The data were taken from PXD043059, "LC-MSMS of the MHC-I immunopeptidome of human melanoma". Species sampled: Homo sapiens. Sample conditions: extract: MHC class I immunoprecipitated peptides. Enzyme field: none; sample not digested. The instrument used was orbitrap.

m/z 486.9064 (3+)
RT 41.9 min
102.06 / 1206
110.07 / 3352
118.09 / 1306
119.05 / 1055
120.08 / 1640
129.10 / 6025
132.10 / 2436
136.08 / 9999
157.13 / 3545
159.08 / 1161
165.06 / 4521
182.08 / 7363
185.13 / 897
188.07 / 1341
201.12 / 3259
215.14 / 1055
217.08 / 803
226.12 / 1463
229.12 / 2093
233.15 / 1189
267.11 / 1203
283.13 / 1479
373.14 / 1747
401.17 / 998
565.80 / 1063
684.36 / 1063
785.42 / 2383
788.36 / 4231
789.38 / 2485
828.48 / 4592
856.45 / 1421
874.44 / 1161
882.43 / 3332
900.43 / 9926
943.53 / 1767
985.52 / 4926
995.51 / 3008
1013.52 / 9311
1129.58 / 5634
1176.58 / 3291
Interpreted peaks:
102.06: imm. E
110.07: imm. H
120.08: imm. F
136.08: imm. Y
182.08: y1
217.08: internal-SE
283.13: y2
684.36: b5
882.43: b7-H2O
900.43: b7
985.52: a8
995.51: b8-H2O
1013.52: b8
1176.58: b9
Ranking:
1. KRFDHSEIYTY: confident, 99%
Precursor mass error: +2.4 ppm
Bond coverage: 5 of 10
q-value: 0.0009
Neutral mass: 1457.697 Da